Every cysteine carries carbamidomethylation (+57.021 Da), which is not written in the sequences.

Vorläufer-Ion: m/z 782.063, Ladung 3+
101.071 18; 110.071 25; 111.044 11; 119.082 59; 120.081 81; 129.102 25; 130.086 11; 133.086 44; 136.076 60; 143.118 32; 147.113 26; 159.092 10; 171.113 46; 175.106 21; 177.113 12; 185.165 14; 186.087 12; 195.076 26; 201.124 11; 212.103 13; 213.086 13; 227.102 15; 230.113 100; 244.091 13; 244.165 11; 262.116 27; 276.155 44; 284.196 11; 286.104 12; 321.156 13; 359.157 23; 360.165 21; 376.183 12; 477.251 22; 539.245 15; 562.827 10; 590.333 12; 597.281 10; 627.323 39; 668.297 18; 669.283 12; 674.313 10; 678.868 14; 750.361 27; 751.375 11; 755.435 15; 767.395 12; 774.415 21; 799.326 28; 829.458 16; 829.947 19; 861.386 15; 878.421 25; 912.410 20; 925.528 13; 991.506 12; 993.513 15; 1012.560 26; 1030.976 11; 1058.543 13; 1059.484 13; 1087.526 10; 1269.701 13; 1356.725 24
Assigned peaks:
y1	147.113
y4	477.251
y5	590.333
y6	750.361
y7	878.421
y8	991.506
y18++	1030.976
y19++	1087.526
b2	171.113
b3	284.196
b7	767.395
y1-H2O	129.102
y1-NH3	130.086
y7-NH3	861.386
a2	143.118
immonium Q	101.071
immonium H	110.071
Best candidate: VAICSVHPSETATLQCLGCLK
Est. probability: 0.90
Molecular formula: C98H166N28O32S3
Explained intensity: 24%
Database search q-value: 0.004
Precursor neutral mass: 2343.167 Da

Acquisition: Sample: Arabidopsis thaliana. Recorded for this sample: material: anthers; time: flower stage 12-15; genotype: QQS overexpression (35S:QQS-Flag); extract: anti-FLAG immunoprecipitation. Protein cleavage by trypsin. Run on LTQ, fragmented with HCD.